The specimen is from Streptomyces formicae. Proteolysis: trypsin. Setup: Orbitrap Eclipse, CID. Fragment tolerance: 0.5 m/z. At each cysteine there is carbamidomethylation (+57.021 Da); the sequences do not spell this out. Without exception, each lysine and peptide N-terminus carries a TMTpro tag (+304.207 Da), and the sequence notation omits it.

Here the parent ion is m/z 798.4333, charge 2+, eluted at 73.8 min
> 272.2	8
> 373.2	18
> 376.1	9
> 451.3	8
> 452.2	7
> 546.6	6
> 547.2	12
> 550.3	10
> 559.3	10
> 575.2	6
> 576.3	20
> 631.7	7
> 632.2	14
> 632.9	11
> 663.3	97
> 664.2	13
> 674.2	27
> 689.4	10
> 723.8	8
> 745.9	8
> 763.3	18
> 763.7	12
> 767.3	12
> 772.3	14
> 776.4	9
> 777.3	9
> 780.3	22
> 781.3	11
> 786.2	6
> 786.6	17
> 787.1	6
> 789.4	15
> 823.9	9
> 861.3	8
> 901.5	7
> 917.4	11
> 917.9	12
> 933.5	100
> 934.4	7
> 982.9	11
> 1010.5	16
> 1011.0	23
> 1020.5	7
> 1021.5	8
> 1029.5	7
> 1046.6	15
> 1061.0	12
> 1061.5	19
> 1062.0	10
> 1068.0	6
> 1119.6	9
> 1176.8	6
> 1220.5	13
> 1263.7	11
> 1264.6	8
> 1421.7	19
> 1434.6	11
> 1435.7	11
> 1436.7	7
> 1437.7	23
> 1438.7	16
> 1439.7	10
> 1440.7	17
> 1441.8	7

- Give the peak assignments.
  933.5,b6
663.3,y5
576.3,b3
1421.7,b10
1046.6,b7
789.4,parent-H2O++
1220.5,y10
664.2,y5 iso1
689.4,b4
550.3,y4
1119.6,y9
376.1,b1
272.2,y2-H2O
934.4,b6 iso1
1020.5,y8

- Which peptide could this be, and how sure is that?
  ATVIEDLPYDR
Est. probability: 0.99

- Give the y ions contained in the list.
  y4, y5, y8, y9 and y10.

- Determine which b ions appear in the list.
  b1, b3, b4, b6, b7 and b10.

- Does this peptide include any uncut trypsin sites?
  Missed sites: 0.

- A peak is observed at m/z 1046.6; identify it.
  m/z 1046.6 is identified as b7, representing the first 7 residues (ATVIEDL), charge 1+.